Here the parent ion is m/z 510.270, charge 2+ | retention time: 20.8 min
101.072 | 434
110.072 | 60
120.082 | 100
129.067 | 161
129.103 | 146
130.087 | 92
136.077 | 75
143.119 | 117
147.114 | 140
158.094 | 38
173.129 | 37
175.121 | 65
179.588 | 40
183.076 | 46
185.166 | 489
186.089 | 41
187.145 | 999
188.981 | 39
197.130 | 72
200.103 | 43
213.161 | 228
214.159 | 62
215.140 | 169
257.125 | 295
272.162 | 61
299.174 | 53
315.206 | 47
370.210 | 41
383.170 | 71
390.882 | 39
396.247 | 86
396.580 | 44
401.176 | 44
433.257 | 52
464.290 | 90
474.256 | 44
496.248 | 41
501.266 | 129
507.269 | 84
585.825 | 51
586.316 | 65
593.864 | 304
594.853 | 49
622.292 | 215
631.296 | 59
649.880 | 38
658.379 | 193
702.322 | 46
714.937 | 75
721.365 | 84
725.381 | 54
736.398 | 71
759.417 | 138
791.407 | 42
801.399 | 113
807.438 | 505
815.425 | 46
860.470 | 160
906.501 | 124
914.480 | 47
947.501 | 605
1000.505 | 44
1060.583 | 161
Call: QGLVDGAGFR - very high, 99%
PTMs: none | Formula: C44H70N14O14 | Explained intensity: 16% | Backbone bonds with an ion: 5 of 9 | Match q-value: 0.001 | Measured neutral mass: 1018.525 Da | Residues whose order the peaks leave open: Q1-G2, G6-F9
Peak annotations:
y1 175.12
y5 507.27
y6 622.29
y7 721.37
b2 186.09
b3 299.17
b5-NH3 496.25
a1 101.07
a2 158.09
parent-H2O++ 501.27
imm(F) 120.08
Probable second peptide in the scan: TLGAQISTTGHFAVK/3 at m/z 510.95, with y1 147.11, b2 215.14, b3 272.16, y4 464.29, y7 759.42, y8 860.47, y9 947.50, y10 1060.58

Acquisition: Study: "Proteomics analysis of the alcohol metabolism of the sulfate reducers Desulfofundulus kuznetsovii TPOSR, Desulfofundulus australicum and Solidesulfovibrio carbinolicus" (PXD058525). Recorded for this sample: material: cells; genotype: wild type; treatment: electron donor: ethanol; dose: 20 mM; medium: sulfate basal medium with cobalt and vitamin B12; time: mid-exponential phase. Protein digestion was performed with trypsin. The instrument in this experiment was Orbitrap Exploris 480; ions were fragmented by HCD.